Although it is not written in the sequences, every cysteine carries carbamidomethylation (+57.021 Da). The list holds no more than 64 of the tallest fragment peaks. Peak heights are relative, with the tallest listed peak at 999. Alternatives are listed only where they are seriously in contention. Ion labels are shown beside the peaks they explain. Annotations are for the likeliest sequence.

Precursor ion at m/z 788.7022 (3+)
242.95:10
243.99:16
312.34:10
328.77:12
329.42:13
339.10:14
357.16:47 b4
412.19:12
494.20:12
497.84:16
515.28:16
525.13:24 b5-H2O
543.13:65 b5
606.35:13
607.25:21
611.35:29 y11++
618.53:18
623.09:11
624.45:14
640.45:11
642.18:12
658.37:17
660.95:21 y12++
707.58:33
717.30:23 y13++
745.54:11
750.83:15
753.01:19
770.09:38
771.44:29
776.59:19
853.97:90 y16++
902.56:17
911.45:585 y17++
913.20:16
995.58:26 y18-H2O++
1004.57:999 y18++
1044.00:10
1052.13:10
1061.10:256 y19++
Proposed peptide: GGELWDDSALVDAFDHAVATFK
ID confidence: strong, 90%
Lower-ranked matches: none in contention
Explained intensity: 82%; Bond coverage: 7 of 21; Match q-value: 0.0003; Protein: Os02g0697200 protein (Os02g0697200, Q0DYF7); Residues: 4-25; Species: Oryza sativa; Observed mass: 2363.085 Da; Order taken from the database: G1-E3, D7-A9, D12-K22

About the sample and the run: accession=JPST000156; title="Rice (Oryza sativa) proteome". Sample: Oryza sativa. Cleavage enzyme: trypsin. Tandem mass spectra were obtained on LTQ Orbitrap. The fragment scans are low resolution (about ±0.5 m/z).